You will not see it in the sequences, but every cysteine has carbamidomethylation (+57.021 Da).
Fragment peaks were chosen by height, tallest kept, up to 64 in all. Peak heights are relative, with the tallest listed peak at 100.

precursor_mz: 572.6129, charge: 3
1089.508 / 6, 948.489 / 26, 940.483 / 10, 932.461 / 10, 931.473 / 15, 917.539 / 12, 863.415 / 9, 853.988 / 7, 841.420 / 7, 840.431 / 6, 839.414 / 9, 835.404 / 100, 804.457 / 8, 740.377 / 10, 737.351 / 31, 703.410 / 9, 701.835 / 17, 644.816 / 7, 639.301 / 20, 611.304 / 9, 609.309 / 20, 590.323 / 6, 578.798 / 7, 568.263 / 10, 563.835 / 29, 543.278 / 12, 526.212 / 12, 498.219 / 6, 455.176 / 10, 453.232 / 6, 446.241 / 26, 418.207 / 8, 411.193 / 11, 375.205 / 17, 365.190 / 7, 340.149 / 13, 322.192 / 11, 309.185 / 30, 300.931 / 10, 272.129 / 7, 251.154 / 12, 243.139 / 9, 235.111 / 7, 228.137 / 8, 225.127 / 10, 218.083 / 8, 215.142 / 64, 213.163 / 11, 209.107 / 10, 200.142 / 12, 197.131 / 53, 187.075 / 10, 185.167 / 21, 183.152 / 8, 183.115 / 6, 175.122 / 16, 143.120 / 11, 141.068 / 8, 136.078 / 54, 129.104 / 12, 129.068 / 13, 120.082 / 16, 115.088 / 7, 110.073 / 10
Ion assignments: {"y1 +R": 175.122, "y3 +AE": 375.205, "y4 +A": 446.241, "y5 +Y": 609.309, "y7 +PE": 835.404, "y7(2+)": 418.207, "y8 +L": 948.489, "y9(2+) +H": 543.278, "y10(2+) +A": 578.798, "y12(2+) +DM": 701.835, "y13(2+) +A": 737.351, "b2 +EI": 243.139, "y8-17": 931.473, "b2-18": 225.127, "b4-18": 411.193, "b8-18": 863.415, "b10-18": 1089.508, "a2": 215.142, "AD internal": 187.075, "AH internal": 209.107, "YA internal": 235.111, "HL internal": 251.154, "AAE internal": 272.129, "AHL internal": 322.192, "MAH internal": 340.149, "MAHL internal": 453.232, "DMAH internal": 455.176, "H immonium": 110.073, "Y immonium": 136.078}
Assignment: EIADMAHLPEYAAER, probability 99%
Mods: none; Chemical formula: C74H114N20O25S; Error: +10.7 ppm; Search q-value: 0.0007; Residues the ladder does not order: E1-I2, D4-M5, P9-E10, A13-E14

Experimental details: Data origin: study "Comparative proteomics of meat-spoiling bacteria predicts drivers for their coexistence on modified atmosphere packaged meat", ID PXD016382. Conditions of this sample: material: bacterial cells; medium: meat simulation medium; time: exponential growth phase. The peptides come from proteins digested with trypsin. The peptide ions were fragmented by HCD; the mass spectrometer was Q Exactive HF-X.